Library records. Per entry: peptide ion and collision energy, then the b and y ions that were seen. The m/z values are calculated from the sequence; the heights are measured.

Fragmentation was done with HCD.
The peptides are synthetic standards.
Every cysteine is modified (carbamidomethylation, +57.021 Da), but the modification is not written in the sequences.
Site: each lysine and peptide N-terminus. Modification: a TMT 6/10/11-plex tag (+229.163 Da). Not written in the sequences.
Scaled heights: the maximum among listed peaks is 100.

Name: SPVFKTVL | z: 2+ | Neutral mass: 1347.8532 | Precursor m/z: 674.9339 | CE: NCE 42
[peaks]
* 231.170	13 = y2
* 317.202	100 = b1
* 414.255	4 = b2
* 509.328	24 = b5^2+
* 513.323	33 = b3
* 516.836	2 = y7^2+
* 559.852	22 = b6^2+
* 609.387	9 = b7^2+
* 660.392	25 = b4
* 689.476	23 = y4
* 836.544	27 = y5
* 935.613	7 = y6
* 1032.666	36 = y7
END

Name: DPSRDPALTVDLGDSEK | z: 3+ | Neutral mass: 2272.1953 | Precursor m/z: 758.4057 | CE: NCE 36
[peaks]
* 343.195	6 = b4^2+
* 345.197	64 = b1
* 376.276	35 = y1
* 400.709	40 = b5^2+
* 484.754	7 = b7^2+
* 505.318	9 = y2
* 591.819	19 = b9^2+
* 592.350	55 = y3
* 641.354	9 = b10^2+
* 698.867	100 = b11^2+
* 707.377	16 = y4
* 755.409	16 = b12^2+
* 764.399	62 = y5
* 783.920	7 = b13^2+
* 800.410	12 = b5
* 841.433	28 = b14^2+
* 877.483	46 = y6
* 949.471	8 = b16^2+
* 965.010	66 = y16^2+
* 968.500	4 = b7
* 992.510	42 = y7
* 1081.584	8 = b8
* 1091.578	14 = y8
* 1182.632	4 = b9
* 1192.626	10 = y9
* 1396.727	8 = b11
* 1473.800	15 = y12
END

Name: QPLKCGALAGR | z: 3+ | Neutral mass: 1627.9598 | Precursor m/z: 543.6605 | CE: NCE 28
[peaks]
* 175.119	17 = y1
* 232.140	2 = y2
* 303.178	3 = y3
* 358.229	41 = b1
* 416.262	3 = y4
* 463.315	9 = b4^2+
* 487.299	2 = y5
* 531.308	6 = y8^2+
* 543.331	53 = b5^2+
* 544.320	100 = y6
* 571.841	10 = b6^2+
* 587.850	3 = y9^2+
* 607.360	25 = b7^2+
* 636.376	98 = y10^2+
* 663.902	16 = b8^2+
* 699.421	10 = b9^2+
* 704.351	8 = y7
* 727.931	14 = b10^2+
* 1061.609	2 = y8
* 1271.745	6 = y10
END

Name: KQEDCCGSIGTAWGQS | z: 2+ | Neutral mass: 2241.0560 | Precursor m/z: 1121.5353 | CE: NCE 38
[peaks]
* 234.108	7 = y2
* 291.130	4 = y3
* 477.209	5 = y4
* 587.428	20 = b1
* 712.339	100 = b8^2+
* 715.487	11 = b2
* 768.881	31 = b9^2+
* 797.392	63 = b10^2+
* 844.529	9 = b3
* 847.916	29 = b11^2+
* 883.434	15 = b12^2+
* 959.556	35 = b4
* 1004.985	2 = b14^2+
* 1119.587	5 = b5
* 1279.618	5 = b6
* 1336.639	7 = b7
* 1423.671	12 = b8
* 1536.755	3 = b9
* 1593.776	3 = b10
END

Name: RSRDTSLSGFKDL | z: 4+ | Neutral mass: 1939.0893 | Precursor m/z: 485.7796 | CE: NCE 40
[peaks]
* 132.102	54 = y1
* 247.129	48 = y2
* 248.815	40 = b4^3+
* 282.498	8 = b5^3+
* 311.509	42 = b6^3+
* 315.206	20 = b3^2+
* 349.203	10 = b7^3+
* 372.719	40 = b4^2+
* 378.214	20 = b8^3+
* 397.221	30 = b9^3+
* 423.243	6 = b5^2+
* 448.258	48 = y6^2+
* 466.759	38 = b6^2+
* 523.301	30 = b7^2+
* 565.330	38 = b11^3+
* 566.817	32 = b8^2+
* 595.328	100 = b9^2+
* 603.672	56 = b12^3+
* 604.387	70 = y3
* 668.862	22 = b10^2+
* 751.455	12 = y4
* 808.477	10 = y5
END

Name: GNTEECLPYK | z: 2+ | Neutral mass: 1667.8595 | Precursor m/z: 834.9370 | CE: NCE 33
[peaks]
* 287.192	13 = b1
* 376.276	52 = y1
* 401.235	15 = b2
* 502.282	11 = b3
* 539.339	7 = y2
* 631.325	20 = b4
* 636.392	100 = y3
* 749.476	12 = y4
* 760.367	20 = b5
* 909.507	8 = y5
* 920.398	28 = b6
* 1033.482	24 = b7
* 1038.549	6 = y6
* 1130.535	1 = b8
* 1167.592	2 = y7
* 1268.639	2 = y8
* 1293.598	3 = b9
END

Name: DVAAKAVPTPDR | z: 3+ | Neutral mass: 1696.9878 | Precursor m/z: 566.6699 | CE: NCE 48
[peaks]
* 175.119	100 = y1
* 290.146	3 = y2
* 345.197	64 = b1
* 387.199	14 = y3
* 444.266	21 = b2
* 472.302	35 = b5^2+
* 488.246	2 = y4
* 507.821	27 = b6^2+
* 515.303	27 = b3
* 557.355	7 = b7^2+
* 585.299	13 = y5
* 586.340	14 = b4
* 684.367	3 = y6
* 755.405	4 = y7
* 943.598	1 = b5
END

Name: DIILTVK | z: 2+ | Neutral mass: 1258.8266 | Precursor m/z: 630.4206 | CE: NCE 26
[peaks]
* 345.197	97 = b1
* 376.276	66 = y1
* 458.281	78 = b2
* 475.344	37 = y2
* 571.365	100 = b3
* 576.392	85 = y3
* 684.449	72 = b4
* 689.476	98 = y4
* 785.497	42 = b5
* 802.560	80 = y5
* 884.565	29 = b6
* 915.644	70 = y6
END

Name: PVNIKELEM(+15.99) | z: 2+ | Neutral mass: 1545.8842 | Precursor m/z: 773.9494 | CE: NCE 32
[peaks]
* 426.291	18 = b2
* 505.842	14 = b5^2+
* 540.334	14 = b3
* 570.363	50 = b6^2+
* 626.905	45 = b7^2+
* 653.418	14 = b4
* 691.426	100 = b8^2+
* 894.480	5 = y5
* 1121.607	9 = y7
END